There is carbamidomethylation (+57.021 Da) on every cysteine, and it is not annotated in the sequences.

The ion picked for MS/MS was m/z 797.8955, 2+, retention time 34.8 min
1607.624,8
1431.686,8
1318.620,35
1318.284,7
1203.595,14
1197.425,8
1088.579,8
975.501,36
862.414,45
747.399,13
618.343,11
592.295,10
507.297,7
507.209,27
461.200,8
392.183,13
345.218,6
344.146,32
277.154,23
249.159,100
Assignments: 249.159 (a2+), 277.154 (b2+), 344.146 (internal-LDD), 392.183 (b3+), 507.209 (b4+), 618.343 (y5+), 747.399 (y6+), 862.414 (y7+), 975.501 (y8+), 1088.579 (y9+), 1203.595 (y10+), 1318.620 (y11+)
Potential peptides:
  YLDDLIDEEQTIK (99%)
Modifications: none; Chemical formula: C70H111N15O27; Calculated monoisotopic mass: 1593.7774 Da; Order not shown by the fragments: Y1-L2, E9-K13

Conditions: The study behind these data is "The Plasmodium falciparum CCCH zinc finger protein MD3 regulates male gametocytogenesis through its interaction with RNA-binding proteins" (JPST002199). Recorded for this sample: organism: Plasmodium falciparum. Digest: trypsin. The peptide ions were fragmented by HCD.